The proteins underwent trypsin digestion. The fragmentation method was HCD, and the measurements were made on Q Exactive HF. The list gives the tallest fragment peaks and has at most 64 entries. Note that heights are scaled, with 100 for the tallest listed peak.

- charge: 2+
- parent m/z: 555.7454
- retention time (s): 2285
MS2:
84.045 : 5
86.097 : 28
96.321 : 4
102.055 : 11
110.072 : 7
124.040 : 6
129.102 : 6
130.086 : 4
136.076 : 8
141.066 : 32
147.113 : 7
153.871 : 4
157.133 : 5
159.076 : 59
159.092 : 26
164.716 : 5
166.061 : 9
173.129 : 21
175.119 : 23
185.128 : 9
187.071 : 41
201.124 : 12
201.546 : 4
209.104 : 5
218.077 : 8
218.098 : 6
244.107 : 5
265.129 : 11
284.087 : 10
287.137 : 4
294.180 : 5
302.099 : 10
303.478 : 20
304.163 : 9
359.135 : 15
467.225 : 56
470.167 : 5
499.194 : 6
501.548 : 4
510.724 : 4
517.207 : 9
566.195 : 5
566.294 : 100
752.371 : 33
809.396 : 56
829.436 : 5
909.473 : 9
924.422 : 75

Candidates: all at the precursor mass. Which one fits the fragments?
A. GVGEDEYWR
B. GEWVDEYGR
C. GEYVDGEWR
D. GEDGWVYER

It is D, GEDGWVYER. Series b and y, matched ions: 1 for A, 3 for B, 3 for C and 9 for D.

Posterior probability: 99%
Interpreted peaks: 566.29 (y4), 924.42 (y7), 159.08 (a2), 467.23 (y3), 809.40 (y6), 187.07 (b2), 752.37 (y5), 159.09 (W immonium), 175.12 (y1), 359.14 (int(DGW)), 102.06 (E immonium), 284.09 (b3-18), 302.10 (b3), 304.16 (y2), 136.08 (Y immonium), 244.11 (int(GW)), 84.05 (E-18 immonium), 287.14 (y2-17)